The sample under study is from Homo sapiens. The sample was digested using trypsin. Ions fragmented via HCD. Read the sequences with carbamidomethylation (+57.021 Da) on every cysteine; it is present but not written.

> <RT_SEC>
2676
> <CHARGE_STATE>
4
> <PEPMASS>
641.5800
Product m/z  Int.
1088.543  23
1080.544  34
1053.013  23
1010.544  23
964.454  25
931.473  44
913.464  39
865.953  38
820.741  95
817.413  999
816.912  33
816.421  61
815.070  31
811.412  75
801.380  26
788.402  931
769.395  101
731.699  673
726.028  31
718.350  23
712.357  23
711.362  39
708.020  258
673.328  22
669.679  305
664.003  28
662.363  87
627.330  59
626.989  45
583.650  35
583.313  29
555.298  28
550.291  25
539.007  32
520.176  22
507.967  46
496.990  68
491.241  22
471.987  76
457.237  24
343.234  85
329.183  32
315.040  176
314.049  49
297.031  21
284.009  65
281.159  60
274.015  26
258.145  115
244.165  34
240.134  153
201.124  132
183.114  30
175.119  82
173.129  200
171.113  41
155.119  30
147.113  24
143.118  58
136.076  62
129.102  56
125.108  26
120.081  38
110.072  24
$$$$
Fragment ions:
- y1, 175.12
- y4^2, 281.16
- y7^2, 491.24
- y8, 1080.54
- y12^2, 711.36
- y14^3, 550.29
- y15^3, 583.31
- y16^3, 626.99
- y17^3, 669.68
- y18^3, 708.02
- y19^3, 731.70
- y20^3, 769.40
- y21^3, 788.40
- y22^3, 817.41
- b2, 201.12
- b3, 258.15
- y5-NH3, 673.33
- y6-NH3, 801.38
- y7-NH3, 964.45
- y14-NH3^2, 816.42
- y15-NH3^2, 865.95
- y16-NH3^2, 931.47
- y18-NH3^2, 1053.01
- y19-NH3^2, 1088.54
- b2-H2O, 183.11
- b3-H2O, 240.13
- a2, 173.13
- int. GL-CO, 143.12
- int. GL, 171.11
- int. SGLA, 329.18
- imm. Y, 136.08
- y15^3 isotope, 583.65
Candidates, best first: {"LSGLADQMVARGNLGVYQETRER": "confident"}
Molecular formula: C107H179N35O36S
Calculated monoisotopic mass: 2562.2973 Da
Mass error: -2.5 ppm
Share of listed intensity explained: 76%
Organism: Homo sapiens
Neutral mass: 2562.291 Da
Stretches of unproven order: A10-R11, G12-G15, Y17-E19, T20-E22